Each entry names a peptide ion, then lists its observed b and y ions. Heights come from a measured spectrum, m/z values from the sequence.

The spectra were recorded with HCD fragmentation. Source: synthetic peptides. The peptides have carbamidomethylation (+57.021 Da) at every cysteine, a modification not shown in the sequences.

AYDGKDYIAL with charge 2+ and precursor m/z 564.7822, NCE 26
132.102; 55 [y(1)]
203.139; 83 [y(2)]
235.108; 28 [b(2)]
316.223; 1 [y(3)]
350.135; 10 [b(3)]
407.174; 4 [b(7)^2]
463.716; 6 [b(8)^2]
499.235; 4 [b(9)^2]
529.264; 4 [y(9)^2]
535.251; 8 [b(5)]
650.278; 8 [b(6)]
722.408; 2 [y(6)]
779.430; 17 [y(7)]
813.341; 58 [b(7)]
894.457; 80 [y(8)]
926.425; 100 [b(8)]
997.463; 56 [b(9)]
1057.520; 2 [y(9)]

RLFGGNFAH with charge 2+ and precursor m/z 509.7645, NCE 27
156.077; 100 [y(1)]
227.114; 14 [y(2)]
270.192; 1 [b(2)]
323.177; 2 [b(6)^2]
396.711; 4 [b(7)^2]
531.304; 2 [b(5)]
645.347; 18 [b(6)]
749.337; 1 [y(7)]
792.415; 24 [b(7)]
862.421; 3 [y(8)]
863.452; 98 [b(8)]

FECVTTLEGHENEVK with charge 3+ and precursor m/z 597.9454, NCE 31
147.113; 44 [y(1)]
246.181; 46 [y(2)]
277.118; 100 [b(2)]
375.224; 4 [y(3)]
378.188; 5 [y(6)^2]
406.698; 10 [y(7)^2]
437.149; 42 [b(3)]
471.220; 8 [y(8)^2]
489.267; 14 [y(4)]
527.762; 24 [y(9)^2]
536.217; 3 [b(4)]
578.286; 34 [y(10)^2]
618.309; 17 [y(5)]
628.810; 90 [y(11)^2]
678.344; 50 [y(12)^2]
755.368; 16 [y(6)]
758.359; 96 [y(13)^2]
812.390; 54 [y(7)]
822.880; 24 [y(14)^2]
823.362; 18 [b(14)^2]
941.432; 42 [y(8)]
1054.516; 22 [y(9)]
1155.564; 23 [y(10)]
1256.612; 32 [y(11)]
1355.680; 3 [y(12)]

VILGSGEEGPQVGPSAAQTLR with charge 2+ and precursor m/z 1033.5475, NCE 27
175.119; 9 [y(1)]
213.160; 12 [b(2)]
288.203; 4 [y(2)]
326.244; 2 [b(3)]
383.265; 2 [b(4)]
389.251; 9 [y(3)]
470.297; 2 [b(5)]
517.309; 8 [y(4)]
527.319; 2 [b(6)]
588.346; 10 [y(5)]
612.838; 3 [y(12)^2]
641.349; 3 [y(13)^2]
656.361; 6 [b(7)]
659.383; 4 [y(6)]
705.870; 1 [y(14)^2]
746.416; 2 [y(7)]
770.392; 1 [y(15)^2]
785.404; 10 [b(8)]
798.902; 2 [y(16)^2]
842.418; 9 [y(17)^2]
842.425; 9 [b(9)]
843.468; 23 [y(8)]
870.929; 7 [y(18)^2]
900.490; 100 [y(9)]
927.471; 17 [y(19)^2]
999.558; 15 [y(10)]
1067.537; 6 [b(11)]
1127.617; 2 [y(11)]
1166.605; 12 [b(12)]
1223.627; 2 [b(13)]
1224.670; 23 [y(12)]
1281.691; 30 [y(13)]
1410.734; 13 [y(14)]
1478.749; 1 [b(16)]
1539.776; 3 [y(15)]
1549.786; 1 [b(17)]
1596.798; 6 [y(16)]
1683.830; 3 [y(17)]
1740.851; 3 [y(18)]
1853.935; 1 [y(19)]

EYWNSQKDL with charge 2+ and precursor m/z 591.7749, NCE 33
132.102; 39 [y(1)]
247.129; 25 [y(2)]
293.113; 33 [b(2)]
375.224; 100 [y(3)]
503.282; 30 [y(4)]
590.314; 86 [y(5)]
704.357; 85 [y(6)]
890.437; 96 [y(7)]

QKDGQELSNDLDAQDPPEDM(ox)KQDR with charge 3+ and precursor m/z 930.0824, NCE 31
175.119; 6 [y(1)]
257.161; 1 [b(2)]
290.146; 1 [y(2)]
347.171; 2 [y(5)^2]
372.188; 1 [b(3)]
404.685; 1 [y(6)^2]
418.204; 3 [y(3)]
429.209; 1 [b(4)]
469.206; 1 [y(7)^2]
517.732; 12 [y(8)^2]
546.299; 2 [y(4)]
558.252; 3 [b(10)^2]
566.259; 100 [y(9)^2]
623.772; 2 [y(10)^2]
672.307; 2 [b(12)^2]
686.310; 1 [b(6)]
687.801; 1 [y(11)^2]
693.335; 4 [y(5)]
707.826; 1 [b(13)^2]
723.320; 2 [y(12)^2]
771.855; 1 [b(14)^2]
780.833; 1 [y(13)^2]
799.394; 2 [b(7)]
808.362; 2 [y(6)]
829.369; 1 [b(15)^2]
837.375; 1 [y(14)^2]
886.427; 1 [b(8)]
894.889; 1 [y(15)^2]
937.404; 2 [y(7)]
995.426; 1 [y(17)^2]
1000.469; 1 [b(9)]
1034.457; 7 [y(8)]
1051.968; 1 [y(18)^2]
1115.496; 2 [b(10)]
1116.490; 1 [y(19)^2]
1131.510; 21 [y(9)]
1209.030; 1 [y(21)^2]
1228.580; 1 [b(11)]
1246.537; 3 [y(10)]
1266.543; 1 [y(22)^2]
1343.607; 2 [b(12)]
1374.595; 1 [y(11)]
1414.645; 1 [b(13)]
1445.633; 1 [y(12)]
1542.703; 1 [b(14)]
1560.659; 1 [y(13)]
1657.730; 3 [b(15)]

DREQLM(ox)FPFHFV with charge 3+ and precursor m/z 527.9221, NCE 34
118.086; 7 [y(1)]
265.122; 10 [b(4)^2]
265.155; 14 [y(2)]
272.135; 3 [b(2)]
321.664; 17 [b(5)^2]
323.671; 22 [y(5)^2]
395.182; 15 [b(6)^2]
397.205; 6 [y(6)^2]
401.178; 6 [b(3)]
402.214; 45 [y(3)]
468.716; 1 [b(7)^2]
470.723; 1 [y(7)^2]
529.237; 100 [b(4)]
549.282; 11 [y(4)]
642.321; 94 [b(5)]
646.335; 64 [y(5)]
789.356; 43 [b(6)]
793.403; 31 [y(6)]
936.424; 5 [b(7)]
940.439; 7 [y(7)]
1180.546; 1 [b(9)]

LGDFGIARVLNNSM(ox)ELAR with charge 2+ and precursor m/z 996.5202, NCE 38
171.113; 10 [b(2)]
175.119; 100 [y(1)]
246.156; 13 [y(2)]
286.140; 38 [b(3)]
359.240; 28 [y(3)]
488.283; 16 [y(4)]
490.230; 30 [b(5)]
603.314; 9 [b(6)]
830.452; 13 [b(8)]
853.954; 15 [y(15)^2]
1042.604; 13 [b(10)]
1156.647; 7 [b(11)]
1270.690; 13 [b(12)]

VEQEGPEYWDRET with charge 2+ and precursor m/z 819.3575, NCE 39
120.066; 6 [y(1)]
229.118; 59 [b(2)]
357.177; 28 [b(3)]
405.209; 87 [y(3)]
520.236; 36 [y(4)]
548.241; 7 [y(8)^2]
706.315; 61 [y(5)]
869.379; 71 [y(6)]
998.421; 19 [y(7)]
1095.474; 54 [y(8)]
1152.496; 100 [y(9)]
1281.538; 32 [y(10)]
1409.597; 11 [y(11)]

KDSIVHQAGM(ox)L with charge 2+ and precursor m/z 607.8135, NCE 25
132.102; 6 [y(1)]
244.129; 26 [b(2)]
272.160; 7 [b(5)^2]
279.137; 15 [y(2)]
336.159; 18 [y(3)]
407.196; 10 [y(4)]
440.238; 7 [b(8)^2]
444.245; 12 [b(4)]
468.749; 15 [b(9)^2]
535.254; 24 [y(5)]
542.266; 100 [b(10)^2]
543.314; 37 [b(5)]
672.313; 52 [y(6)]
680.373; 46 [b(6)]
771.382; 22 [y(7)]
808.431; 24 [b(7)]
879.468; 21 [b(8)]
936.490; 9 [b(9)]
971.498; 23 [y(9)]
1086.525; 30 [y(10)]

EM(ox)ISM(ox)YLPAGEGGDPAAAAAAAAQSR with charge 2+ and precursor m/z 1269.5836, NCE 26
175.119; 1 [y(1)]
262.151; 5 [y(2)]
277.085; 3 [b(2)]
390.169; 2 [b(3)]
390.210; 4 [y(3)]
461.247; 9 [y(4)]
477.201; 1 [b(4)]
532.284; 9 [y(5)]
603.321; 9 [y(6)]
624.237; 3 [b(5)]
674.358; 7 [y(7)]
745.395; 9 [y(8)]
787.300; 17 [b(6)]
816.432; 9 [y(9)]
819.895; 11 [y(19)^2]
876.437; 4 [y(20)^2]
887.469; 5 [y(10)]
900.384; 30 [b(7)]
1031.487; 1 [y(22)^2]
1055.559; 35 [y(12)]
1068.474; 5 [b(9)]
1075.003; 4 [y(23)^2]
1125.495; 1 [b(10)]
1131.545; 2 [y(24)^2]
1170.586; 2 [y(13)]
1227.608; 3 [y(14)]
1254.538; 4 [b(11)]
1284.629; 16 [y(15)]
1413.672; 3 [y(16)]
1470.693; 14 [y(17)]
1483.608; 2 [b(14)]
1541.730; 2 [y(18)]
1638.783; 100 [y(19)]
1751.867; 9 [y(20)]
1793.772; 1 [b(18)]
1914.930; 3 [y(21)]

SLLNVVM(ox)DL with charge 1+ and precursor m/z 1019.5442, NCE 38
201.123; 100 [b(2)]
314.207; 50 [b(3)]
394.164; 28 [y(3)]
428.250; 43 [b(4)]
493.233; 6 [y(4)]
527.319; 35 [b(5)]
626.387; 2 [b(6)]

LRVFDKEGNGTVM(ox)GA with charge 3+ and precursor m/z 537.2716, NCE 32
147.076; 100 [y(2)]
270.192; 14 [b(2)]
294.112; 28 [y(3)]
369.261; 6 [b(3)]
444.751; 19 [b(7)^2]
473.261; 6 [b(8)^2]
530.283; 8 [b(9)^2]
558.793; 9 [b(10)^2]
609.317; 31 [b(11)^2]
631.356; 45 [b(5)]
658.852; 56 [b(12)^2]
732.369; 9 [b(13)^2]
759.451; 11 [b(6)]
760.880; 5 [b(14)^2]
888.494; 8 [b(7)]
1059.558; 4 [b(9)]

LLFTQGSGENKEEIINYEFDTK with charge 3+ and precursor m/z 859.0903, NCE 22
147.113; 11 [y(1)]
227.175; 95 [b(2)]
248.160; 24 [y(2)]
374.244; 30 [b(3)]
475.292; 17 [b(4)]
510.256; 15 [y(4)]
515.248; 11 [y(8)^2]
603.350; 19 [b(5)]
639.298; 15 [y(5)]
652.828; 16 [b(12)^2]
660.372; 8 [b(6)]
717.349; 70 [b(13)^2]
773.891; 52 [b(14)^2]
802.362; 31 [y(6)]
821.902; 13 [y(13)^2]
830.433; 22 [b(15)^2]
887.455; 15 [b(16)^2]
914.934; 18 [y(15)^2]
916.405; 77 [y(7)]
958.450; 21 [y(16)^2]
986.960; 87 [y(17)^2]
1029.489; 54 [y(8)]
1033.507; 9 [b(18)^2]
1050.990; 26 [y(18)^2]
1101.513; 70 [y(19)^2]
1142.573; 12 [y(9)]
1175.048; 100 [y(20)^2]
1433.691; 10 [b(13)]